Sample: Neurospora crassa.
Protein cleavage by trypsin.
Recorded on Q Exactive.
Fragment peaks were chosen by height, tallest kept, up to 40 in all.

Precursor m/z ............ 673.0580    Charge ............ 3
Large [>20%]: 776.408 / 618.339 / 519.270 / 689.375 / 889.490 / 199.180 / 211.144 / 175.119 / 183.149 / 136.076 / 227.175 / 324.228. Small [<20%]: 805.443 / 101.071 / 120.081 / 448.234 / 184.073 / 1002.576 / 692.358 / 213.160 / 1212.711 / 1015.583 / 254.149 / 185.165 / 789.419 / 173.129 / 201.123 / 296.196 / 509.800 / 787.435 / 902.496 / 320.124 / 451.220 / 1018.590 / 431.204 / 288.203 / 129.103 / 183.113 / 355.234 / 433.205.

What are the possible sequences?
LLQSSYLPLILSAVAC[Carbamidomethyl]IR
Confidence: 0.99

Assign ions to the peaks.
- immonium Q, 101.071
- immonium Y, 136.076
- int LS-CO, 173.129
- y1, 175.119
- int LS-H2O, 183.113
- int LP-CO, 183.149
- a2, 199.180
- int LS, 201.123
- int LP, 211.144
- b2, 227.175
- y2, 288.203
- int LPL, 324.228
- b3, 355.234
- y3-NH3, 431.204
- y3, 448.234
- int SSYL, 451.220
- y4, 519.270
- y5, 618.339
- y6, 689.375
- b6, 692.358
- y7, 776.408
- b7-H2O, 787.435
- b7, 805.443
- y8, 889.490
- b8, 902.496
- y9, 1002.576
- b9, 1015.583
- y11, 1212.711

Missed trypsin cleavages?
Missed sites: 0.

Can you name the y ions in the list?
y1, y2, y3, y4, y5, y6, y7, y8, y9 and y11.